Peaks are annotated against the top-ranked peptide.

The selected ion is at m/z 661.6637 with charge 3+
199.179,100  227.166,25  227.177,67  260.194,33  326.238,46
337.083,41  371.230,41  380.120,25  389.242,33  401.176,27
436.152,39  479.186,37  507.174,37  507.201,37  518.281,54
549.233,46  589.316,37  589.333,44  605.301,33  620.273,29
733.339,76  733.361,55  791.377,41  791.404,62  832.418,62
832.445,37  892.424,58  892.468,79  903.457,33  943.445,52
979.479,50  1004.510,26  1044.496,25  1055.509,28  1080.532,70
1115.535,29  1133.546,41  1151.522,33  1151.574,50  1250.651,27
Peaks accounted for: 260.194 -> y2 +IK, 389.242 -> y3 +E, 518.281 -> y4 +E, 589.316 -> y5 +A, 791.404 -> y7 +MA, 979.479 -> y9 +ST, 1080.532 -> y10 +T, 1151.574 -> y11 +A, 1250.651 -> y12 +V, 227.177 -> b2 +II, 326.238 -> b3 +V, 605.301 -> b6 +AC[Trioxidation]G, 733.361 -> b8 +GA, 832.418 -> b9 +V, 903.457 -> b10 +A, 1004.510 -> b11 +T, 371.230 -> y3-H2O, 1133.546 -> y11-H2O, 199.179 -> a2, 337.083 -> AC[Trioxidation]GG internal
Candidates, best first:
1. IIVAC[Trioxidation]GGAVATSTMAAEEIK - 85%
Modified residues: trioxidation on C5
Molecular formula: C82H143N21O31S2
Calculated mass: 1981.9700 Da
Intensity explained: 54%
Bonds covered: 12 of 19
Protein: PTS system galactitol-specific EIIB component (gatB, P0A436)
Organism: Escherichia coli
Neutral mass: 1981.969 Da
Order taken from the database: A4-G6, G7-A8, S12-T13, M14-A15, I19-K20

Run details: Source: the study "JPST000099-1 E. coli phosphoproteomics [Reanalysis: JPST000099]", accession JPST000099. The material is from Escherichia coli. Sample conditions: extract: phosphopeptide enrichment. Proteolytic enzyme: trypsin. MS instrument: TripleTOF 5600.